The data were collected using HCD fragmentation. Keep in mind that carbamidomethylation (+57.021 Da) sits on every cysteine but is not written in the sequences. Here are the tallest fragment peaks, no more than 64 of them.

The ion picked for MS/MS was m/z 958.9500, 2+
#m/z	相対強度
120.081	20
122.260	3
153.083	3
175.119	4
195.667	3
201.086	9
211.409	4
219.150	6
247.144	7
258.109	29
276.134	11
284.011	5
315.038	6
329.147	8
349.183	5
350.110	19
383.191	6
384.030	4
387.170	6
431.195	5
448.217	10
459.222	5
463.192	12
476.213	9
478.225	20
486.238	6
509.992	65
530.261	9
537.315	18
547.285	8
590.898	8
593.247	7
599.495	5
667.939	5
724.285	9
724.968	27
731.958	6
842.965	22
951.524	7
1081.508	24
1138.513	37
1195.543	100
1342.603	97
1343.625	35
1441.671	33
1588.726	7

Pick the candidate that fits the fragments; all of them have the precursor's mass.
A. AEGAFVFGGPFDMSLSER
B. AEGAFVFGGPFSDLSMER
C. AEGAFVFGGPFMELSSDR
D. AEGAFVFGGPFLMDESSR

D, namely AEGAFVFGGPFLMDESSR. b and y ions matched in the spectrum: 11 for A, 11 for B, 11 for C and 15 for D.

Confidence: firm, 99%
Assignments:
  175.119 y1
  349.183 y3
  478.225 y4
  593.247 y5
  724.285 y6
  1081.508 y9
  1138.513 y10
  1195.543 y11
  1342.603 y12
  1441.671 y13
  1588.726 y14
  201.086 b2
  258.109 b3
  329.147 b4
  476.213 b5
  448.217 a5
  219.150 int. FV-CO
  247.144 int. FV
  276.134 int. GAF
  120.081 Imm-F